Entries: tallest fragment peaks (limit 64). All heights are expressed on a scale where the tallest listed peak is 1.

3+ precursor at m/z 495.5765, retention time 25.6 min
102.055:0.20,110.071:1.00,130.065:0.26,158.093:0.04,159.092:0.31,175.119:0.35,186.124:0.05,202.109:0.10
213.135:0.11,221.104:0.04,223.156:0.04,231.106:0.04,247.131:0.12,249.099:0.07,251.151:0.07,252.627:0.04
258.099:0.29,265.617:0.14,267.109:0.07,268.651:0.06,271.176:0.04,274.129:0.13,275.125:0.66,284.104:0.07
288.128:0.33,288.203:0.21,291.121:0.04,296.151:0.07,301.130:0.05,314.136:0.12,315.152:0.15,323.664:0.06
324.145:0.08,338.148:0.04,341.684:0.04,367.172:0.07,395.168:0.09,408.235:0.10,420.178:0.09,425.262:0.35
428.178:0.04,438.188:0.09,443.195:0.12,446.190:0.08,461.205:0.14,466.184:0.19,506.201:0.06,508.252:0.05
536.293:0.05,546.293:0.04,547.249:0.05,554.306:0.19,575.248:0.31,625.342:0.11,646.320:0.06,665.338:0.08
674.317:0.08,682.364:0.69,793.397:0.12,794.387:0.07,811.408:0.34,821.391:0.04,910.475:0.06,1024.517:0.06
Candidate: HHWNVEGAEHLR
Conf.: 99%
Mods: none; Explained intensity: 76%; Observed mass: 1483.708 Da; Order not shown by the fragments: none
Matched peaks: 102.055 -> imm. E, 110.071 -> imm. H, 158.093 -> y1-NH3+, 159.092 -> imm. W, 175.119 -> y1+, 213.135 -> y3++, 223.156 -> int(HL-CO), 231.106 -> b3++, 247.131 -> a2+, 249.099 -> int(EH-H2O), 251.151 -> int(HL), 267.109 -> int(EH), 268.651 -> y4-H2O++, 271.176 -> y2-NH3+, 275.125 -> b2+, 288.128 -> b4++, 288.203 -> y2+, 296.151 -> int(HW-CO), 301.130 -> int(WN), 324.145 -> int(HW), 338.148 -> int(AEH), 341.684 -> y6++, 395.168 -> int(GAEH), 408.235 -> y3-NH3+, 425.262 -> y3+, 438.188 -> int(HWN), 443.195 -> b3-H2O+, 461.205 -> b3+, 536.293 -> y4-H2O+, 554.306 -> y4+, 575.248 -> b4+, 625.342 -> y5+, 646.320 -> a5+, 665.338 -> y6-NH3+, 674.317 -> b5+, 682.364 -> y6+, 793.397 -> y7-H2O+, 794.387 -> y7-NH3+, 811.408 -> y7+, 910.475 -> y8+, 1024.517 -> y9+

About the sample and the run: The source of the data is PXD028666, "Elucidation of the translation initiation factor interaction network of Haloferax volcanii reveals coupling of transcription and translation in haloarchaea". The origin of the sample is Haloferax volcanii. Experimental condition: material: cytoplasmic extract, nickel affinity eluate; extract: His6-tag co-affinity isolation, tryptic digest. The enzyme used for digestion was trypsin. The spectra come from LTQ Orbitrap Velos, and fragmentation was by HCD.